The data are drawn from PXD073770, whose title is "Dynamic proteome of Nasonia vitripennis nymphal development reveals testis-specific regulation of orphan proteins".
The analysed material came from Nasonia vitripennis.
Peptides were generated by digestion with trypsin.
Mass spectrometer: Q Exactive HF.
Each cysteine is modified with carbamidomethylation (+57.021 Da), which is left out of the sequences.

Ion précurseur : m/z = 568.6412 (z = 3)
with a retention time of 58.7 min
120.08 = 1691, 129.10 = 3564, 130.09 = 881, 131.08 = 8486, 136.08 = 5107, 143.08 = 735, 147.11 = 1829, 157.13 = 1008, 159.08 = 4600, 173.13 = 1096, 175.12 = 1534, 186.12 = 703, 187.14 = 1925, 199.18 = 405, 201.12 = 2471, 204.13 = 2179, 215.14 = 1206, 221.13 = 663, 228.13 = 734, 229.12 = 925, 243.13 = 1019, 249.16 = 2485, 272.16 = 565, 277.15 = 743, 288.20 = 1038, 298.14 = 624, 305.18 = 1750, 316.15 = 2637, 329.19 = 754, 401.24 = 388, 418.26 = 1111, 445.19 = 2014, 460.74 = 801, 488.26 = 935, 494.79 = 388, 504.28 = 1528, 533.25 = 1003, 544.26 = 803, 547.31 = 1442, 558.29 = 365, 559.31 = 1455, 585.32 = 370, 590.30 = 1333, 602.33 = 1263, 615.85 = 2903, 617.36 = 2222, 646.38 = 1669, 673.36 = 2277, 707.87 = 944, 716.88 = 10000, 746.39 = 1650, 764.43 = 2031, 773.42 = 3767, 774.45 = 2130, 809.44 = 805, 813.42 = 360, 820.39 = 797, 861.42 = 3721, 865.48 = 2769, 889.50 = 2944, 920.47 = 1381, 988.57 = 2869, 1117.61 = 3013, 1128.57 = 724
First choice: SAISDIEVDKVELTGK
Confidence: secure
Other contenders: -
PTMs: none
Formula: C73H126N18O28
Theoretical neutral mass: 1702.8989 Da
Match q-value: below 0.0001
Observed mass: 1702.902 Da
Labelled peaks: [(129.10, "y1-H2O"), (130.09, "y1-NH3"), (131.08, "a2"), (147.11, "y1"), (159.08, "b2"), (186.12, "y2-H2O"), (187.14, "int LT-CO"), (201.12, "y4-NH3++"), (204.13, "y2"), (215.14, "int LT"), (229.12, "int DI"), (243.13, "int IE"), (272.16, "b3"), (298.14, "int ISD-H2O"), (305.18, "y3"), (316.15, "int ISD"), (401.24, "y4-NH3"), (418.26, "y4"), (445.19, "int SDIE"), (494.79, "y9++"), (547.31, "y5"), (559.31, "y10++"), (615.85, "y11++"), (646.38, "y6"), (673.36, "y12++"), (707.87, "y13-H2O++"), (716.88, "y13++"), (773.42, "y14++"), (889.50, "y8"), (988.57, "y9"), (1117.61, "y10")]